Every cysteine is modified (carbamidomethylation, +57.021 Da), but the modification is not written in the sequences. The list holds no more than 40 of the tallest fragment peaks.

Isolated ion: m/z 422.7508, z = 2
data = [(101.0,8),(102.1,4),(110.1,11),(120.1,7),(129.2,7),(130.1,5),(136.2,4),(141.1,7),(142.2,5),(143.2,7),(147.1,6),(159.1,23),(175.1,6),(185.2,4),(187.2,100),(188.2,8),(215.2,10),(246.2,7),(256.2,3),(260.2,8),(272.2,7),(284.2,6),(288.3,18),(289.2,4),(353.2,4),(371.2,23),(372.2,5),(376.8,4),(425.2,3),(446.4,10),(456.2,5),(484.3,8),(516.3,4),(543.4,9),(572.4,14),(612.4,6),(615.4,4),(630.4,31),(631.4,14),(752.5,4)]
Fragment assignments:
y_1-H2O 129.2
y_1 147.1
imm. W 159.1
a_2 187.2
b_2 215.2
y_2 260.2
y_4 2+ 272.2
b_3-H2O 284.2
a_4 371.2
y_3 446.4
y_4 543.4
y_5-H2O 612.4
y_5 630.4
y_5 13C 631.4
Suggested sequence: TISPWIK (0.99)
Modifications: none
Elemental formula: C41H65N9O10
Calculated mass: 843.4854 Da
Error: +1.9 ppm
Explained intensity: 62%
Bonds covered: 5 of 6
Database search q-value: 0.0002
Source protein: Adenine deaminase (ade, A9A5Z6)
Organism: Nitrosopumilus maritimus
Precursor neutral mass: 843.487 Da

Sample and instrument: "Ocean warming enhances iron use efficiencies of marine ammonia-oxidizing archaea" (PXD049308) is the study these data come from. Organism of origin: Nitrosopumilus maritimus SCM1. Digestion enzyme: trypsin. The mass spectrometer was Orbitrap Fusion. Fragment masses are of low resolution, good to about 0.5 m/z.